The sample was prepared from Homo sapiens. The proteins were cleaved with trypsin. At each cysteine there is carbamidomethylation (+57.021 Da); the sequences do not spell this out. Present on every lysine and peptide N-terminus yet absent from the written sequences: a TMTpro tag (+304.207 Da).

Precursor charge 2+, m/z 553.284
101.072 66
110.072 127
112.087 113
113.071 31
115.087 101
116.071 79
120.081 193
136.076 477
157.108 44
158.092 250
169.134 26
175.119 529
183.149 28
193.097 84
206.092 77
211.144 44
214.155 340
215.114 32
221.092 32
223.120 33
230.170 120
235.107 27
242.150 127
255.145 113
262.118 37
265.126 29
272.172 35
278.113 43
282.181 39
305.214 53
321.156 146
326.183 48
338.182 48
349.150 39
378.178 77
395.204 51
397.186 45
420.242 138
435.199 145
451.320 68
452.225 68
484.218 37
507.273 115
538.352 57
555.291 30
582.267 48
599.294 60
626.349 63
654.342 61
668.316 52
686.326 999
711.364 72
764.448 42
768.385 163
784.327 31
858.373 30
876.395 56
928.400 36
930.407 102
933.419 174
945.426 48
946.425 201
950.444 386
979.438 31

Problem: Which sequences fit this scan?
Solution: DSFGGYR
Estimated confidence: very high

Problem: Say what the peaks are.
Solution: 686.326 y6, 175.119 y1, 136.076 Y immonium, 158.092 y1-NH3, 120.081 F immonium, 768.385 b5, 321.156 y2-NH3, 435.199 y4-NH3, 420.242 b1, 507.273 b2, 112.087 R-NH3 immonium, 193.097 int. GY-CO, 378.178 y3-NH3, 711.364 b4, 452.225 y4, 626.349 a3, 654.342 b3, 599.294 y5, 305.214 cleaved tag, 668.316 y6-H2O, 395.204 y3, 582.267 y5-NH3, 338.182 y2, 157.108 y1-H2O, 278.113 int. GGY, 349.150 int. SFGG, 262.118 int. FGG, 221.092 int. GY, 235.107 int. SF

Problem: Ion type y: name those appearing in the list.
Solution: y1, y2, y3, y4, y5 and y6.